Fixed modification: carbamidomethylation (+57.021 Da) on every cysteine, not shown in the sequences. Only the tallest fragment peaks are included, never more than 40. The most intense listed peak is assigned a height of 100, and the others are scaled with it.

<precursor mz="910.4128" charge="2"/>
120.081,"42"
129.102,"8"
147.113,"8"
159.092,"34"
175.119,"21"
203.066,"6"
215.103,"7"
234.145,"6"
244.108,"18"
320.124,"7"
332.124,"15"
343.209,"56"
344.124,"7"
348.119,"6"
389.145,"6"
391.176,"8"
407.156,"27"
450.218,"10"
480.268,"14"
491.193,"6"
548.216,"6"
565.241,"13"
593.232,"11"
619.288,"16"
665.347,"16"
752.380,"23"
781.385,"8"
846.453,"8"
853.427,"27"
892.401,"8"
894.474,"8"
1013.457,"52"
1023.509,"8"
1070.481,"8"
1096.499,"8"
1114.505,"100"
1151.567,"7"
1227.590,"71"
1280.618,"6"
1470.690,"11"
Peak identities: 175.119 is y1; 343.209 is y3; 480.268 is y4; 665.347 is y7; 752.380 is y8; 853.427 is y9; 1013.457 is y10; 1114.505 is y11; 1227.590 is y12; 1470.690 is y14; 203.066 is b2; 407.156 is b4; 593.232 is b5; 1096.499 is y11-H2O; 332.124 is b3-H2O; 389.145 is b4-H2O; 565.241 is a5; 244.108 is internal-GW; 391.176 is internal-FGW; 120.081 is imm. F; 159.092 is imm. W
Sequence: DSFGWLTCTSGGAHPAR
Chance of being right: 99%
Elemental formula: C78H114N24O25S | Calculated mass: 1818.8108 Da | Explained intensity: 80% | Backbone bonds with an ion: 12 of 16 | Measured neutral mass: 1818.811 Da | Residues whose order the peaks leave open: D1-S2, G11-A13, P15-A16

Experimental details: Species in the dataset: Spodoptera frugiperda and Trichoplusia ni. Experimental condition: strain: Sf21; material: cells; extract: tryptic peptides, high pH reversed-phase prefractionated; method: MaxQuant Andromeda peak list, HCD FTMS. Peptides were generated by digestion with trypsin. These are deconvoluted peaks, so an ion of higher charge, the precursor included, can appear at its 1+ m/z.